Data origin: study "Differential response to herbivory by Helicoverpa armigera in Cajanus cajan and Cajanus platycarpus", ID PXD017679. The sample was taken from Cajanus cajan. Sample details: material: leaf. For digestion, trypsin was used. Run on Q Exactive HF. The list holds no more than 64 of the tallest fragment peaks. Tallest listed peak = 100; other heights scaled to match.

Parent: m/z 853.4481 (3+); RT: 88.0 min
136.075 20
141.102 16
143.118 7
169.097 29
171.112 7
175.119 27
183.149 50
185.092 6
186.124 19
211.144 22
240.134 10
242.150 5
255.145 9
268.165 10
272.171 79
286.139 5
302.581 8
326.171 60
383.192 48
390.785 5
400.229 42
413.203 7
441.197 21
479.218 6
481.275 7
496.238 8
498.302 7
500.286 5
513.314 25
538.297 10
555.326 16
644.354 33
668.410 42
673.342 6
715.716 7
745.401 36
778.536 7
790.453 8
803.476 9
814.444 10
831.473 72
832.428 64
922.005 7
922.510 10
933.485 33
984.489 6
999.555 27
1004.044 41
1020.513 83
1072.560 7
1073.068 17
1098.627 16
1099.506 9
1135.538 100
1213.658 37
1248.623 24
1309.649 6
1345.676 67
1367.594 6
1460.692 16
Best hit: GLAAK[+57.0215]GIYPAVDPLDSTSTMLQPR - leaning, 70%
Neutral mass: 2557.322 Da
Explained peaks:
136.075 20 immonium Y
141.102 16 int. PA-CO
143.118 7 a2+
169.097 29 int. PA
171.112 7 b2+
175.119 27 y1+
183.149 50 int. PL-CO
185.092 6 unknown
186.124 19 unknown
211.144 22 int. PL
240.134 10 unknown
242.150 5 b3+
255.145 9 y2-NH3+
268.165 10 int. PAV
272.171 79 y2+
286.139 5 int. AVD
302.581 8 unknown
326.171 60 int. DPL
383.192 48 int. PAVD
390.785 5 unknown
400.229 42 y3+
413.203 7 int. PLDS
441.197 21 int. DPLD
479.218 6 unknown
481.275 7 b5-NH3+
496.238 8 unknown
498.302 7 b5+
500.286 5 b10++
513.314 25 y4+
538.297 10 b6-NH3+
555.326 16 b6+
644.354 33 y5+
668.410 42 b7+
673.342 6 y12++
715.716 7 unknown
745.401 36 y6+
778.536 7 unknown
790.453 8 unknown
803.476 9 a8+
814.444 10 b8-NH3+
831.473 72 b8+
832.428 64 y7+
922.005 7 unknown
922.510 10 unknown
933.485 33 y8+
984.489 6 unknown
999.555 27 b10+
1004.044 41 unknown
1020.513 83 y9+
1072.560 7 unknown
1073.068 17 unknown
1098.627 16 b11+
1099.506 9 unknown
1135.538 100 y10+
1213.658 37 b12+
1248.623 24 y11+
1309.649 6 unknown
1345.676 67 y12+
1367.594 6 unknown
1460.692 16 y13+